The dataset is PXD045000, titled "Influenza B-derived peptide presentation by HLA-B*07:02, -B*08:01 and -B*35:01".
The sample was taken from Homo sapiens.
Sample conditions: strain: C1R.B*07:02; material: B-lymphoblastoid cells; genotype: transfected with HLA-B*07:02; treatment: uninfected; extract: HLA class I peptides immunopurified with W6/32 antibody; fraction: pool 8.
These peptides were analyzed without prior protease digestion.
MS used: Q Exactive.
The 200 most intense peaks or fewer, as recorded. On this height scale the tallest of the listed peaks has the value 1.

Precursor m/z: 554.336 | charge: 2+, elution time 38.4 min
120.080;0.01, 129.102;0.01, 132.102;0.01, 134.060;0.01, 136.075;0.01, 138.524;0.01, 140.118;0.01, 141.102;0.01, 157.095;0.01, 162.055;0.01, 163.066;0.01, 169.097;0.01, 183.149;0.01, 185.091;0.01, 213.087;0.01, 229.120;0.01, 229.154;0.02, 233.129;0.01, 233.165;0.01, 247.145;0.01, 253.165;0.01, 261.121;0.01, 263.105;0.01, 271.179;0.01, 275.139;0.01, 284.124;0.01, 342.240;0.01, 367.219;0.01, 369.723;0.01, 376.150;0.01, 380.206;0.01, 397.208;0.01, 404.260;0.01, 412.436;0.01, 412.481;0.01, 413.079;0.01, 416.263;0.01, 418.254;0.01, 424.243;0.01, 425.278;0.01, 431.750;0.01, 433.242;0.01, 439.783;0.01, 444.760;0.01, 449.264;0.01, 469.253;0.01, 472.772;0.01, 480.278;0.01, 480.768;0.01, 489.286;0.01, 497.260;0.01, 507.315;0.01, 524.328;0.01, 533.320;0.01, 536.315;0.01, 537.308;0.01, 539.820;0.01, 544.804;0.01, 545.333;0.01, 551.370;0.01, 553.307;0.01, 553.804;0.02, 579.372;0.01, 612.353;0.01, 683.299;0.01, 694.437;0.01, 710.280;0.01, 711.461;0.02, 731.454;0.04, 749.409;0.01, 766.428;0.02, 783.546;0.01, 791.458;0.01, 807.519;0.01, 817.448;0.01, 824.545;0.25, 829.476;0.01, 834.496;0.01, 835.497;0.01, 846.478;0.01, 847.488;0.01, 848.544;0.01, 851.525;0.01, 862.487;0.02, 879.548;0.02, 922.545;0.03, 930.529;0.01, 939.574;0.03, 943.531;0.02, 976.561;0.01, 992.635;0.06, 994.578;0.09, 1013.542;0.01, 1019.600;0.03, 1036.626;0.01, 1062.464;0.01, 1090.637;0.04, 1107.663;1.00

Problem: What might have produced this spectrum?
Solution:
1. APDIRGRIPL 99%

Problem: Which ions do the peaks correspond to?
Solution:
y1	132.102
y2	229.154
y3	342.240
y6	711.461
y7	824.545
y8	939.574
y9	1036.626
b2	169.097
b3	284.124
b4	397.208
b7	766.428
b9	976.561
y6-NH3	694.437
y7-NH3	807.519
y7-NH3^2	404.260
y8-NH3	922.545
y9-NH3	1019.600
b7-NH3	749.409
b8-NH3	862.487
b8-NH3^2	431.750
b9-NH3^2	480.278
a2	141.102
precursor-H2O^2	545.333
precursor	1107.663

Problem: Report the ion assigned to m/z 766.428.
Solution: The ion at m/z 766.428 is b7, corresponding to the first 7 residues (APDIRGR), charge 1+.

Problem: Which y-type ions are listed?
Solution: y1, y2, y3, y6, y7, y8 and y9.